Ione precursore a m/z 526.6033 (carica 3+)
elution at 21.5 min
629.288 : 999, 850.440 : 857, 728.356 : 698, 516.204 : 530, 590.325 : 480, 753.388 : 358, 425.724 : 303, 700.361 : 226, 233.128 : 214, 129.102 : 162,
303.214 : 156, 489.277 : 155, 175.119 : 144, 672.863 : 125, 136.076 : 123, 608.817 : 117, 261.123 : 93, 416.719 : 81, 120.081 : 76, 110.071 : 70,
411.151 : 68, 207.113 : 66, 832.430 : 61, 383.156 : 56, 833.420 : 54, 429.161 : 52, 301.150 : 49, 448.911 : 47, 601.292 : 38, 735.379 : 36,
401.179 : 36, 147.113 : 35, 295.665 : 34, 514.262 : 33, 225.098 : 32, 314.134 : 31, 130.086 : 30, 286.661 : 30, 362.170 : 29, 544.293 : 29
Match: DREDLVPYTGEKR - 0.99
Chemical formula: C67H108N20O24 | Intensity explained: 85% | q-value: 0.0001 | Source protein: Tropomodulin-1 (TMOD1, P28289) | Protein positions: 80-92 | Protein's organism: Homo sapiens | Residues whose order the peaks leave open: D1-E3, G10-E11
Assigned peaks: y1 +R 175.12, y2 +K 303.21, y4 +GE 489.28, y5 +T 590.33, y5^2 295.67, y6 +Y 753.39, y7 +P 850.44, y7^2 425.72, b3 +DRE 401.18, b4 +D 516.20, b5 +L 629.29, b6 +V 728.36, y5-18^2 286.66, y6-18 735.38, y7-18 832.43, y7-17 833.42, y7-18^2 416.72, a5 601.29, a6 700.36, internal PY-28 233.13, internal PY 261.12, internal PYT 362.17, internal REDL 514.26, Y immonium 136.08

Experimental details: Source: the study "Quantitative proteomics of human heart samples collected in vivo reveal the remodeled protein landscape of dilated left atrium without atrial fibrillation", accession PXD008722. The biological source of the sample is Homo sapiens. Sample conditions: material: right atrium biopsy; clinical group: mitral valve regurgitation; fraction: 5. Proteins were cut into peptides with trypsin. Precursors were fragmented using HCD; instrument: Q Exactive.